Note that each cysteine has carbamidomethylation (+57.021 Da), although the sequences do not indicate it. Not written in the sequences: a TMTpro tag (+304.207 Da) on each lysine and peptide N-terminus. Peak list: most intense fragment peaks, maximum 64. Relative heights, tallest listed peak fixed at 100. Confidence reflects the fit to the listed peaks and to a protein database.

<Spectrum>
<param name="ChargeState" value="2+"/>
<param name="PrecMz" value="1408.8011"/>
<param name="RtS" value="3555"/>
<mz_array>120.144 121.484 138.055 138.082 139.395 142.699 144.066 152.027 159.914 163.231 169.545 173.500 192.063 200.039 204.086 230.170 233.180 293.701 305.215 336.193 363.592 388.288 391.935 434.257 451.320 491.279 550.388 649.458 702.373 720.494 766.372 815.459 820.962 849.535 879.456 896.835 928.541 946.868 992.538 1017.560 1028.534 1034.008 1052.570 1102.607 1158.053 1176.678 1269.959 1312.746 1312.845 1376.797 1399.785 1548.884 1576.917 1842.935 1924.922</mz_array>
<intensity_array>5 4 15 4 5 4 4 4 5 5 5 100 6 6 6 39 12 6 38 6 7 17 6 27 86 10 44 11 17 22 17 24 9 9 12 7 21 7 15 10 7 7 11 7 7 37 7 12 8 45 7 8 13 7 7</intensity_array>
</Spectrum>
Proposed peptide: EGM[Oxidation]QLISEKPETEAVVK
Confidence: confident
Mods: oxidation on M3
Elemental formula: C105[13C]21H213N23[15N]6O39S
Calculated mass: 2815.5823 Da
Mass error: +1.9 ppm
Backbone bonds with an ion: 11 of 16
Source protein: Spectrin beta chain (Sptbn1, A6JQC5)
Residues: 1336-1352
Fragment ions:
y(1) 451.320
precursor-CH4SO++ 1376.797
y(2) 550.388
whole tag 305.215
y(8) 1176.678
b(1) 434.257
b(5)-CH4SO 815.459
y(4) 720.494
b(6)-CH4SO 928.541
b(4)-CH4SO 702.373
b(4) 766.372
b(6) 992.538
b(9)-CH4SO 1576.917
b(5) 879.456
y(3) 649.458
b(2) 491.279
y(5) 849.535
b(9)++ 820.962
precursor-H2O++ 1399.785

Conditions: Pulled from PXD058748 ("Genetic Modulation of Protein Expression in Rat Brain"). The biological source of the sample is Rattus norvegicus. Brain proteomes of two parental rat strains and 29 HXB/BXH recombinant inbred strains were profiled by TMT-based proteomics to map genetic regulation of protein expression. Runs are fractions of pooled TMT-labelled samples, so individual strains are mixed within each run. Conditions of this sample: material: whole brain. The enzyme used for digestion was trypsin. Peptides were fragmented with HCD and the spectra were recorded on Orbitrap Fusion.